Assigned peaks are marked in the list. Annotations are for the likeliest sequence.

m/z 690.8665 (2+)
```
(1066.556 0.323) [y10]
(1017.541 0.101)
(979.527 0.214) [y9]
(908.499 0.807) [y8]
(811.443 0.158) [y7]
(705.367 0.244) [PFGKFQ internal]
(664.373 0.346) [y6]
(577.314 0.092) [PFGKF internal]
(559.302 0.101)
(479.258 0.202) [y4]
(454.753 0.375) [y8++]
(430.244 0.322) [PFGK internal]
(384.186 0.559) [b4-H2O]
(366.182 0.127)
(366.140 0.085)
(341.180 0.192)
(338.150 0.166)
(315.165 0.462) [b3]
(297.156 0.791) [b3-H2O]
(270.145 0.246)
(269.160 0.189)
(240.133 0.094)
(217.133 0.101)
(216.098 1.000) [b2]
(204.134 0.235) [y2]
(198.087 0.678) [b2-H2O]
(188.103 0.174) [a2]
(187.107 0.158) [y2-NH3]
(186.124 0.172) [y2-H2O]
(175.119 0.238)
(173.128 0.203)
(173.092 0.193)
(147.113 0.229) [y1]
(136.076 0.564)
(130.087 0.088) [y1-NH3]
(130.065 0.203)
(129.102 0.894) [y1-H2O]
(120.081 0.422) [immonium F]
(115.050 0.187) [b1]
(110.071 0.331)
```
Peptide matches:
- [Carbamyl]-ATVSAPFGKFQGK | 99%
Modified residues: carbamylation on the N-terminus
Mass error: -0.9 ppm
Intensity explained: 74%
Backbone bonds with an ion: 10 of 12
Taxon: Homo sapiens

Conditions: This one is from Homo sapiens. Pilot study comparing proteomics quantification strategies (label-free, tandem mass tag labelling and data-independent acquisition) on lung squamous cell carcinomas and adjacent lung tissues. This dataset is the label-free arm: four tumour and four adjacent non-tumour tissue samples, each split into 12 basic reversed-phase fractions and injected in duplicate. Sample details: material: lung tissue; clinical group: lung squamous cell carcinoma tumor; method: label-free LC-MS/MS, Q Exactive, basic reversed-phase fractionation; fraction: bRPLC fraction 01. The proteins were cleaved with trypsin. Fragmentation | HCD.